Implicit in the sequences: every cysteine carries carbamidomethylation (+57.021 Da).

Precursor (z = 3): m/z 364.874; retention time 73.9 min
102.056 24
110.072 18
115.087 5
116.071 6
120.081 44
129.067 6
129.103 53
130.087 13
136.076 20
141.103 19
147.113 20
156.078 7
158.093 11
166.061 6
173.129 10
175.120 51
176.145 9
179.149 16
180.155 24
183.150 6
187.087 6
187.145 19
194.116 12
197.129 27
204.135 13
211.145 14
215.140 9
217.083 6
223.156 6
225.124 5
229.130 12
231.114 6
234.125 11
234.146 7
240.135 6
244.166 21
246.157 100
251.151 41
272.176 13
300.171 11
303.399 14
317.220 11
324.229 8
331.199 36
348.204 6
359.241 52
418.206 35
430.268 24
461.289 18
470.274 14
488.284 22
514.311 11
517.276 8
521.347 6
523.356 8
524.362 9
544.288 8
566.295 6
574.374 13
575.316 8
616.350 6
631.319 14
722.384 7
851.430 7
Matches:
- LKEFSELAR (0.99)
Chemical formula: C49H81N13O15; Monoisotopic mass: 1091.5975 Da; Cleavages seen: 7 of 8; Organism: Drosophila melanogaster; Neutral mass: 1091.600 Da; Order not shown by the fragments: L1-K2
Identified fragments:
175.120 → y1 +R
246.157 → y2 +A
359.241 → y3 +L
488.284 → y4 +E
575.316 → y5 +S
722.384 → y6 +F
851.430 → y7 +E
158.093 → y1-NH3
229.130 → y2-NH3
470.274 → y4-H2O
102.056 → immonium E
120.081 → immonium F

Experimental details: The sample analysed here came from Drosophila melanogaster. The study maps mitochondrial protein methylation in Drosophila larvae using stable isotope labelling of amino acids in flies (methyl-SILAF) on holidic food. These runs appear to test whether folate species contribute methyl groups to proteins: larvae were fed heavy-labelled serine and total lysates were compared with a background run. Cleavage enzyme: trypsin. How were the ions fragmented? By HCD.